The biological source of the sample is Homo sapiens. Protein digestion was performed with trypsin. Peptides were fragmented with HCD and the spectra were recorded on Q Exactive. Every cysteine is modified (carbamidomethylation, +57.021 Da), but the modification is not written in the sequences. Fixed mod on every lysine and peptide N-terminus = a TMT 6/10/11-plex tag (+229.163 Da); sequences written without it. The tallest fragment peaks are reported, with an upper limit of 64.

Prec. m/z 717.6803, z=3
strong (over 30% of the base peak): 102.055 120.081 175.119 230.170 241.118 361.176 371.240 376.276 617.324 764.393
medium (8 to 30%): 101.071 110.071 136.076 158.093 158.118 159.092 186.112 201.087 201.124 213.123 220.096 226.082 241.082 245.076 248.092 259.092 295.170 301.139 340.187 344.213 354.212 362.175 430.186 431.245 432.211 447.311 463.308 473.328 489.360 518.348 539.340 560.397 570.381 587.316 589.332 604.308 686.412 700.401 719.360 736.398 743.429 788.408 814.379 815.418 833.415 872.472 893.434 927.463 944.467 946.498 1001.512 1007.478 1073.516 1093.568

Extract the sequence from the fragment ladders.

Taking the precursor at m/z 717.6803 with its charge of 3+, we get a neutral mass of 2150.019 Da.

y ions: C-terminus first, starting mass water plus a proton (19.018):
y1 175.119: +156.101 = R
y3 371.240: +196.121 = a mass that would fit P + V
y5 587.316: +216.076 = a mass that would fit D + T, or E + S
y6 700.401: +113.085 = L/I
y7 815.418: +115.017 = D
y8 944.467: +129.049 = E
y9 1073.516: +129.049 = E
Gap between the last y ion and the whole peptide (MH+): 1077.51 = a gap of unknown composition

Take a proton (1.007) as the start and read the b series from the N-terminus:
b1 344.213: +343.206 = N with the terminal +229.16
b2 431.245: +87.032 = S
b3 617.324: +186.079 = W
b4 764.393: +147.069 = F
b5 893.434: +129.041 = E
b6 1007.478: +114.044 = N

Given the precursor mass, the b ion at 1007.478 and the y ion at 1073.516 break bonds that are 71.04 apart: A

Reading, N- to C-terminus: NSWFENAEEDL<216.076><196.121>R (unresolved stretches are given as masses). Each L may be isoleucine.

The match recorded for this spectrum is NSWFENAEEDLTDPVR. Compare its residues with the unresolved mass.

216.076 = TD (calculated 216.075)
196.121 = PV (calculated 196.121)
Whole peptide: calculated 2150.012 Da, measured 2150.019.

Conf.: 99%
Marked peaks: immonium E 102.055 | immonium F 120.081 | y1-NH3 158.093 | immonium W 159.092 | y1 175.119 | cleaved tag 230.170 | b1 344.213 | y3-NH3 354.212 | y3 371.240 | b2 431.245 | y5 587.316 | a3 589.332 | b3 617.324 | y6 700.401 | a4 736.398 | b4 764.393 | y7 815.418 | b5 893.434 | y8 944.467 | b6 1007.478 | y9 1073.516